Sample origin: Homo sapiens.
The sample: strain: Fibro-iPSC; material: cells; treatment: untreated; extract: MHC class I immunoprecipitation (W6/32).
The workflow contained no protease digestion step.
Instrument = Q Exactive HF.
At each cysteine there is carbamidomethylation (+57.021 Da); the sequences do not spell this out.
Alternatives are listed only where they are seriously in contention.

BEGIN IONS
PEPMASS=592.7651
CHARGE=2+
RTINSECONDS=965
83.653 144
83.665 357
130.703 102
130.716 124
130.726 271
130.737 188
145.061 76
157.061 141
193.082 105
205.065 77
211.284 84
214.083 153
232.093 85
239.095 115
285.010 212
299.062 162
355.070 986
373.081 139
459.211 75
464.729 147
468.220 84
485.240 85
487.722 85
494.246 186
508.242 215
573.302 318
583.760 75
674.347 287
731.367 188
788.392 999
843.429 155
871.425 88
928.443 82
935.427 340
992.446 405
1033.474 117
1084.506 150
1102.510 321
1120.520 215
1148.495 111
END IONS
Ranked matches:
1) RLSSETGGM[Oxidation]GSS (secure, 99%)
Mods: oxidation on M9 | Bonds covered: 6 of 11 | Order not fixed by the main ion series: R1-E5
Fragment matches:
- y2, 193.082
- y3-H2O, 232.093
- b9-H2O++, 459.211
- b9++, 468.220
- b10-H2O++, 487.722
- b5, 573.302
- precursor-H2O++, 583.760
- b6, 674.347
- b7, 731.367
- b8, 788.392
- b9-CH4SO, 871.425
- b9, 935.427
- b10, 992.446